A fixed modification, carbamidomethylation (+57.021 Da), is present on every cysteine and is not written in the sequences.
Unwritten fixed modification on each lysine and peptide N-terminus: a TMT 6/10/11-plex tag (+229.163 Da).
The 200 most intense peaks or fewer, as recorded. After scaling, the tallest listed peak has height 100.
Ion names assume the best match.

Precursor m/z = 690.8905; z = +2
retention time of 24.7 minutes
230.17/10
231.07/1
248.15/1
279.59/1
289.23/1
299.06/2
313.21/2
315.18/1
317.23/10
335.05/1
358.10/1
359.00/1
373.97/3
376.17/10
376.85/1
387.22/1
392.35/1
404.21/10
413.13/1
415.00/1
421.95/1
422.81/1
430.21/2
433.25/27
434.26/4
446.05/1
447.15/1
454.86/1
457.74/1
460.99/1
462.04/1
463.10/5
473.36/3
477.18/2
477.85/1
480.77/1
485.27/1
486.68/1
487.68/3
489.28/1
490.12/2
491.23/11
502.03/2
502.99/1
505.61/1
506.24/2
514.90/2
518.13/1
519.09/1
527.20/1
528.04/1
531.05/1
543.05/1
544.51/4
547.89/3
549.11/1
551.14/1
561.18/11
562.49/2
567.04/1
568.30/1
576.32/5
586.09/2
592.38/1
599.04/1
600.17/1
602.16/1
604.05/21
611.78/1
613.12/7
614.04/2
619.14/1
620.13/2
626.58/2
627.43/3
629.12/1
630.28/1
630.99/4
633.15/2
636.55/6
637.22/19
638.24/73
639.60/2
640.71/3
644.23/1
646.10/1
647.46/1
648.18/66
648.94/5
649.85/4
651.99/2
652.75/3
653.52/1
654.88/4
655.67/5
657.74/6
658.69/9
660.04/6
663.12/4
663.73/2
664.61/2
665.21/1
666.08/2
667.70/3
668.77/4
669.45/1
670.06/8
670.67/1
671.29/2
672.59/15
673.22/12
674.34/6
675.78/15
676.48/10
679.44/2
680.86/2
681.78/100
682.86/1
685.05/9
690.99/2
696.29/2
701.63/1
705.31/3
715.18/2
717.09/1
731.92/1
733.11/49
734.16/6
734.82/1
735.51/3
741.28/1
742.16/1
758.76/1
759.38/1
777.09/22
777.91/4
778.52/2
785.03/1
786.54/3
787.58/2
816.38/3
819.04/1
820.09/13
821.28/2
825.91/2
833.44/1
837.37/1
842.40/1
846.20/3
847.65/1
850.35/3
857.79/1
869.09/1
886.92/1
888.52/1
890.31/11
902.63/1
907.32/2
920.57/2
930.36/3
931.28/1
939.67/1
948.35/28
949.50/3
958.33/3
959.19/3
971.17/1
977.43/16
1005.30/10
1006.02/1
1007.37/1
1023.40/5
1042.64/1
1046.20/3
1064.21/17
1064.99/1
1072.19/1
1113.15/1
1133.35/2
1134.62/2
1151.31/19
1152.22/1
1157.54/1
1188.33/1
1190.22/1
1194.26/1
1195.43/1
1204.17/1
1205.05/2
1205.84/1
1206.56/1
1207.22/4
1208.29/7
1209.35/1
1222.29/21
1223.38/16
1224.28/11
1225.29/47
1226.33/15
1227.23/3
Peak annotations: y1 +K at 376.17, y2 +G at 433.25, y3 +Q at 561.18, y4 +S at 648.18, y5 +E at 777.09, y6 +L at 890.31, y7 +S at 977.43, y8 +S at 1064.21, b1 +S at 317.23, b2 +S at 404.21, b3 +S at 491.23, b4 +L at 604.05, b5 +E at 733.11, b6 +S at 820.09, b7 +Q at 948.35, b8 +G at 1005.30, b4-H2O at 586.09, b7-H2O at 930.36, a3 at 463.10, prec-H2O²⁺ at 681.78, y2+i at 434.26, b5+i at 734.16, y5+i at 777.91, b6+i at 821.28, b7-H2O+i at 931.28, b7+i at 949.50
First choice: SSSLESQGK, very strong, 99%
PTMs: only the fixed ones
Molecular formula: C52[13C]8H103N13[15N]2O21
Precursor error: +0.2 ppm
Share of listed intensity explained: 44%
Bond coverage: 8 of 8
Source protein: FERM domain-containing protein 4A (Frmd4a, Q8BIE6)
Location: 694-702
Organism: Mus musculus
Measured neutral mass: 1379.766 Da

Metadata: The analysed material came from Mus musculus. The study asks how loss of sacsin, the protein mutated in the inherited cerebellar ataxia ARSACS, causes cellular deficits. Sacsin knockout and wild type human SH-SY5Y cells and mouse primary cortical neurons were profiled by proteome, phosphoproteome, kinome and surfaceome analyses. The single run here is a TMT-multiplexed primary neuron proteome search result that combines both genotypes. Enzyme used for proteolysis: trypsin. Precursor fragmentation: CID. Expect fragment mass errors of up to 0.5 m/z.